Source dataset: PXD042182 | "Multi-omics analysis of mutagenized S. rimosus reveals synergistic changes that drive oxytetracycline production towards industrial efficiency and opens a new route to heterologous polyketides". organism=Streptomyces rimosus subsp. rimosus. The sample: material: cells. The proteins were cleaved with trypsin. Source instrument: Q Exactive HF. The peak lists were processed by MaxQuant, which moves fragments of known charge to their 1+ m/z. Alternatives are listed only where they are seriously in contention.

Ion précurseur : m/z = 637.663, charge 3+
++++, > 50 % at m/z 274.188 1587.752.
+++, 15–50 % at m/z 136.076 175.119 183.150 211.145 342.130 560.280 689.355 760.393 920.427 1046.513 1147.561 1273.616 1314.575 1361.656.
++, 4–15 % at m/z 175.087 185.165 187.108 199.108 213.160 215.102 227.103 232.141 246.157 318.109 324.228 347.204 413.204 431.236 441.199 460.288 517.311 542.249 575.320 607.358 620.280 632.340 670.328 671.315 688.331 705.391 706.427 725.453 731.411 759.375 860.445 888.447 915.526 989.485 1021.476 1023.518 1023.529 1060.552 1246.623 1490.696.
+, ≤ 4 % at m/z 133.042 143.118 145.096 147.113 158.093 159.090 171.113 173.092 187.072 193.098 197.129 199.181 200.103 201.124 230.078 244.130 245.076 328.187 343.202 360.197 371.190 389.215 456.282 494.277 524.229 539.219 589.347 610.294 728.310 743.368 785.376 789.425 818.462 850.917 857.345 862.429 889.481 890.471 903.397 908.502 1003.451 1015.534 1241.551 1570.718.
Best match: LPIPEDVTGEEVDKDVR
ID confidence: confident, 99%
Modified residues: none
Chemical formula: C82H135N21O31
Theoretical neutral mass: 1909.9633 Da
Share of listed intensity explained: 52%
From protein: Tetratricopeptide repeat protein (SRIMR7_32180, A0ABY3Z947)
Taxon: Streptomyces rimosus
Neutral mass: 1909.967 Da
Identified fragments: 1587.75 y14, 274.19 y2, 211.15 b2, 183.15 a2, 1147.56 y10, 1046.51 y9, 342.13 int PED, 1361.66 y12, 175.12 y1, 1490.70 y13, 632.34 y5, 517.31 y4, 441.20 int PEDV, 860.45 y7, 199.11 int PE-CO, 227.10 int PE, 1246.62 y11, 731.41 y6, 324.23 b3, 187.11 int DV-CO, 989.49 y8, 542.25 int PEDVT, 215.10 int DV, 245.08 int ED, 158.09 y1-NH3, 389.22 y3, 850.92 y15(2+), 785.38 y14-H2O(2+), 201.12 int VT, 244.13 int DK, 187.07 int GE, 1570.72 y14-NH3